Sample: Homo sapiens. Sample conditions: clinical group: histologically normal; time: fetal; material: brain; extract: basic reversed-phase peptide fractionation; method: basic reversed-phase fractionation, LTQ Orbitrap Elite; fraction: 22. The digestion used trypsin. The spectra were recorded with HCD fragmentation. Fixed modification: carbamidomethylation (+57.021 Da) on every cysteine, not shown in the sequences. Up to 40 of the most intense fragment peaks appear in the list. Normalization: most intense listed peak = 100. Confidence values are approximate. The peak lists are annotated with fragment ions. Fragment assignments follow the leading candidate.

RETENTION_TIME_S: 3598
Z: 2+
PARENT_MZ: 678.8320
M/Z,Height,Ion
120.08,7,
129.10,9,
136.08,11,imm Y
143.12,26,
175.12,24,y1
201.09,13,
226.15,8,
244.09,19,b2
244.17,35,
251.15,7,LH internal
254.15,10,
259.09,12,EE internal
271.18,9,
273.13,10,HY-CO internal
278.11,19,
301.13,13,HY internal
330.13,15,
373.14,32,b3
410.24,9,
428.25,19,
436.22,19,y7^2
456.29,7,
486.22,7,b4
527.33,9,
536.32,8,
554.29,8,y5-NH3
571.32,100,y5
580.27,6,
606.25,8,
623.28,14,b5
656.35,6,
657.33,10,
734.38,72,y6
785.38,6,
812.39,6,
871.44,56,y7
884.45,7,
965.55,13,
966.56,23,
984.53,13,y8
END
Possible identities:
1) (+43.01)-AEELHYPLGER (confidence 0.99)
PTMs: carbamylation on the N-terminus
Mass error: +1.8 ppm
Explained intensity: 59%
Backbone bonds with an ion: 6 of 10
From protein: Reticulocalbin-2 (RCN2, Q14257)
Protein's organism: Homo sapiens
Residues the ladder does not order: A1-E2, P7-E10